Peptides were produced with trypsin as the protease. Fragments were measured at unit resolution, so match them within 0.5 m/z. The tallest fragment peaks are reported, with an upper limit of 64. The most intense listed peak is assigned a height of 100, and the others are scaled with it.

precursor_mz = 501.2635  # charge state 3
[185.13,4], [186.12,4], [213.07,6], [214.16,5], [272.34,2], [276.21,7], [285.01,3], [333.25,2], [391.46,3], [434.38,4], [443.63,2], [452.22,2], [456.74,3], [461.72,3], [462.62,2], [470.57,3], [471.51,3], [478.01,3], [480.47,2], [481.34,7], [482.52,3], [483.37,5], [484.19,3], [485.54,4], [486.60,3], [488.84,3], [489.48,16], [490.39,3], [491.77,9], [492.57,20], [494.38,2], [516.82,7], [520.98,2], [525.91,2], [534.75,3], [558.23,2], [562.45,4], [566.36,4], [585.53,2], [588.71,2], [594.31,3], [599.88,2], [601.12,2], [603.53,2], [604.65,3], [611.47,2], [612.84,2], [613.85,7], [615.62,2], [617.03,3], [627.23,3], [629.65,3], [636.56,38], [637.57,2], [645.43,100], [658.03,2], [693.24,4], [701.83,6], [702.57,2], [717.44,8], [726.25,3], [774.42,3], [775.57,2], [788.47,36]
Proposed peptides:
1) VLGTVGHEFGATTGR: 0.99
Modified residues: none | Molecular formula: C65H104N20O21 | Intensity explained: 27% | Bonds covered: 3 of 14 | Order not fixed by the main ion series: V1-L2, G3-F9, G10-A11, T12-R15
Fragment matches: 434.38 y4, 562.45 y6, 645.43 y13 2+